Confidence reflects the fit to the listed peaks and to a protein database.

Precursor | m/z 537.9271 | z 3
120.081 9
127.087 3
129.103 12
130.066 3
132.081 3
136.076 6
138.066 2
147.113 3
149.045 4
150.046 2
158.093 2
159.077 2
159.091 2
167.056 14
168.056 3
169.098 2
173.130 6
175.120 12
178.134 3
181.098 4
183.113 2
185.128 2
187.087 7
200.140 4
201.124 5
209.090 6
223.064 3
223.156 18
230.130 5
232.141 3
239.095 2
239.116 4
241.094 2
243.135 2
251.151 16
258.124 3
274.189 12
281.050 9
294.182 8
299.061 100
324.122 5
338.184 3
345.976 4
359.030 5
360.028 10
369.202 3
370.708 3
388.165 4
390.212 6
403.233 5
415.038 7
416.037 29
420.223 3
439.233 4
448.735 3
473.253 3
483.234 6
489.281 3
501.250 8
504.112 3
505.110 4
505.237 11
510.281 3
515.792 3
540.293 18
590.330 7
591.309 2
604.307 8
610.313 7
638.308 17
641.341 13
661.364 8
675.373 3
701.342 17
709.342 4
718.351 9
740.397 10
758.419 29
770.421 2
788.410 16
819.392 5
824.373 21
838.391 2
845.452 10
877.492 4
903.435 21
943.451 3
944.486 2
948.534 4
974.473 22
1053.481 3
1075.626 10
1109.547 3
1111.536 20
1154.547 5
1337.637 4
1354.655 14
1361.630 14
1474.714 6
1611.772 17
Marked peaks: 974.47 is y8; 903.44 is y7; 824.37 is b7; 1111.54 is y9; 540.29 is y4; 223.16 is a2; 1611.77 is p; 638.31 is b5; 788.41 is y6; 251.15 is b2; 1361.63 is y11; 641.34 is y5; 274.19 is y2; 175.12 is y1; 120.08 is immonium F; 501.25 is b4; 610.31 is a5; 136.08 is immonium Y; 1474.71 is y12; 483.23 is b4-H2O; 403.23 is y3; 388.17 is internal SYH; 709.34 is b6; 473.25 is a4; 338.18 is b3; 158.09 is y1-NH3
Leading candidate: HLSYHADFTHEVR (prob. 0.99)
Molecular formula: C72H102N22O21
Mass error: +0.3 ppm
Explained intensity: 37%
Cleavages seen: 12 of 12
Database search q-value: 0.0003
Protein match: DEAD/DEAH box helicase family protein (HWQ14_10605, A0A7H8UE78)

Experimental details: The sample was obtained from Enterobacter cloacae. Sample conditions: strain: ATCC 23355; material: cell lysate; extract: streptavidin enrichment of click-labelled proteins. The peptides come from proteins digested with trypsin. Run on Q Exactive Plus. Processing: isotope clusters collapsed and converted to charge 1; other peaks left as measured.